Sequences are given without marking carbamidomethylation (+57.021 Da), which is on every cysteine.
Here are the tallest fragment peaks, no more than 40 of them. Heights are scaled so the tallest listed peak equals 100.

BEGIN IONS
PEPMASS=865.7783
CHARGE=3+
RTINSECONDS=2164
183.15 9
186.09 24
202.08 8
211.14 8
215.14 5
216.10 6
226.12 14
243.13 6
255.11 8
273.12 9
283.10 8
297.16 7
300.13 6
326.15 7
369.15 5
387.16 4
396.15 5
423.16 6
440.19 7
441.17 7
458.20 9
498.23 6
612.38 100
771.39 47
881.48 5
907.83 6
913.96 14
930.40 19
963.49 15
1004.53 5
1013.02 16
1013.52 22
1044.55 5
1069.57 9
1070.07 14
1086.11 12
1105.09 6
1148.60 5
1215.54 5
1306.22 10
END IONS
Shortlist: {"NANSAIVVGIDPERDYPGDPLAGVR": 0.90}
Molecular formula: C112H179N33O38
Bond coverage: 11 of 24
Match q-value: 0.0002
Observed mass: 2594.313 Da
Stretches of unproven order: N1-A2, G9-D11, P12-D15, P17-D19, P20-R25
Peak labels:
y6: 612.38
y14++: 771.39
b2: 186.09
y19++ iso1: 1013.52
y19++: 1013.02
y18++: 963.49
y17++: 913.96
y20++ iso1: 1070.07
internal-PL-CO: 183.15
y20++: 1069.57
b5: 458.20
internal-ANS: 273.12
b3-NH3: 283.10
internal-NS: 202.08
internal-ANS-H2O: 255.11
internal-PL: 211.14
b5-NH3: 441.17
b5-H2O: 440.19
b3: 300.13
internal-DPER: 498.23
y21++: 1105.09
b4-H2O: 369.15
y9: 881.48
y10: 1044.55
y22++: 1148.60
b4: 387.16

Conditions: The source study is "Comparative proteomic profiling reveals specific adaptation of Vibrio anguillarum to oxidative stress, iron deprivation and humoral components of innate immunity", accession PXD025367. Sample species: Vibrio anguillarum. Protease used: trypsin. Mass spectrometer: Q Exactive. Fragmentation method: HCD.